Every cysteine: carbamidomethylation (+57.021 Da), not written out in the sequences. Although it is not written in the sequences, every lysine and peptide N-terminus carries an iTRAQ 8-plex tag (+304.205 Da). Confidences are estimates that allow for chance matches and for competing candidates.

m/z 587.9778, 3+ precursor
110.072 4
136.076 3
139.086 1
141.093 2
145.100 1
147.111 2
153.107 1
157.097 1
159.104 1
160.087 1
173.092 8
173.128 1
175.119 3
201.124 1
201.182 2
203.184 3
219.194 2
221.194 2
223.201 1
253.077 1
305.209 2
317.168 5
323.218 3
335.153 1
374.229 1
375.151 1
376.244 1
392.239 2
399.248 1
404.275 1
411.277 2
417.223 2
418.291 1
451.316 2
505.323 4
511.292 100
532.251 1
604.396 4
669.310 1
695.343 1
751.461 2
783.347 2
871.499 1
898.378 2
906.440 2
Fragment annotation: y1 (175.119), y3 (417.223), y4 (532.251), y5 (669.310), y5²⁺ (335.153), y6 (783.347), y7 (898.378), b1 (392.239), b2 (505.323), b3 (604.396), b4 (751.461), immonium H (110.072)
Rank 1: SLVFIDNHDNQR [90%]
PTMs: only the fixed ones
Elemental formula: C69[13C]7H120N23[15N]O24
Calculated mass: 1760.9113 Da
Mass error: +0.2 ppm
Peptide ends: one end was not made by the enzyme

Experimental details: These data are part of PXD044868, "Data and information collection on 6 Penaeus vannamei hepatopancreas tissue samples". The sample derives from Penaeus vannamei. Sample conditions: material: hepatopancreas; treatment: white spot syndrome virus infection; time: 12 h post infection. The protease here was trypsin. These spectra were measured on Q Exactive HF.